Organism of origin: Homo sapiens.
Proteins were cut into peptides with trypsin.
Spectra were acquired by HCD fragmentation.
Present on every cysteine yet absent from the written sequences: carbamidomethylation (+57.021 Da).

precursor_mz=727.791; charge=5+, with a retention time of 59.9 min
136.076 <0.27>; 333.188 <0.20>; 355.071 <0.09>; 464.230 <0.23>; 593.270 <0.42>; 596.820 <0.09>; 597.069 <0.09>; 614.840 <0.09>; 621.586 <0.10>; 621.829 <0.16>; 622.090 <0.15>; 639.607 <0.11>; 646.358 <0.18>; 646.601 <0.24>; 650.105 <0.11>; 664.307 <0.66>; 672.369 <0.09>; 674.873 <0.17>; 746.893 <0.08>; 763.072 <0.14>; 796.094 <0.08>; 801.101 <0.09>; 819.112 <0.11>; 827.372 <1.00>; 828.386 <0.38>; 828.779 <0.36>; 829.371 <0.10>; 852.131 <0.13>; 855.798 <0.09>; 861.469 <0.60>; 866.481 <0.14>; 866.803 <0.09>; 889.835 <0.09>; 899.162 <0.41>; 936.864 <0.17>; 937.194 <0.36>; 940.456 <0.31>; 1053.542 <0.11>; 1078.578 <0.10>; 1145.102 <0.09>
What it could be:
* TRPYLFKGDHKFPTNKENLPVVILYAEMGTR: probable, 90%
Mods: none
Molecular formula: C167H260N44O45S
Calculated mass: 3633.9130 Da
Backbone bonds with an ion: 10 of 30
Measured neutral mass: 3633.919 Da
Stretches of unproven order: T1-D9, H10-K11, F12-L19, P20-V22, G29-R31
Identified fragments: 136.076 immonium Y | 333.188 y3 | 464.230 y4 | 593.270 y5 | 664.307 y6 | 672.369 b11^2+ | 674.873 y12^2+ | 763.072 b19^3+ | 827.372 y7 | 861.469 b22^3+ | 899.162 b23^3+ | 936.864 b24^3+ | 937.194 b24^3+ 13C | 940.456 y8 | 1053.542 y9 | 1078.578 b9